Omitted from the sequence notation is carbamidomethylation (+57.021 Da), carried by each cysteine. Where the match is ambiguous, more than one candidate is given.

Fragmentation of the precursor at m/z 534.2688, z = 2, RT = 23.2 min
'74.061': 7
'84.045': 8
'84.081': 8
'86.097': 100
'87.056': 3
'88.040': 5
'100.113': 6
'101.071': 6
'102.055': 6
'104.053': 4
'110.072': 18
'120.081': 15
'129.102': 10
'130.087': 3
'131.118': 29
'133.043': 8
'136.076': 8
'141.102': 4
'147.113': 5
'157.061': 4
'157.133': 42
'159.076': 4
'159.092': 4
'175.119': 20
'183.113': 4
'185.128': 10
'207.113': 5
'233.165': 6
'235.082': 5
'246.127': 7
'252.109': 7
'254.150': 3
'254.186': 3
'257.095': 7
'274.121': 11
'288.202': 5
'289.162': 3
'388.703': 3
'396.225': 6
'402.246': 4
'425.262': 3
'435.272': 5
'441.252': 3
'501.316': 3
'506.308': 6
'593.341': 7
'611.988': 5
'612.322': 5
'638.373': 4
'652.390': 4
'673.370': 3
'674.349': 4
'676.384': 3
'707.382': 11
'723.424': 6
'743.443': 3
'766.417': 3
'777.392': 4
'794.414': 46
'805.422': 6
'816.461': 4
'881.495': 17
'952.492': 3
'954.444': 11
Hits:
- LCSNSAFLR (99%)
Mods: only the fixed ones
Chemical formula: C45H74N14O14S
Calculated mass: 1066.5230 Da
Bonds covered: 8 of 8
Residues the ladder does not order: none
Explained peaks:
mz,ion
86.097,L/I immonium
794.414,y7+
175.119,y1+
120.081,F immonium
954.444,y8+
707.382,y6+
274.121,b2+
133.043,C(cam) immonium
246.127,a2+
593.341,y5+
506.308,y4+
288.202,y2+
435.272,y3+
159.076,int(SA)
777.392,y7-NH3+
388.703,y7-H2O++
87.056,N immonium
Further peaks fit a co-eluting peptide: AISAANLHLR, charge 2, m/z 533.31; its peaks: b2+ 185.128, y3+ 425.262, y5+ 652.390, y6+ 723.424, y8+ 881.495

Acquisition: Sample source (organism): Homo sapiens. Sample conditions: run type: fraction series; strain: MHCC97H; material: cells; health: hepatocellular carcinoma; method: Q Exactive, data-dependent LC-MS/MS; fraction: fraction 9. Acquired with HCD fragmentation.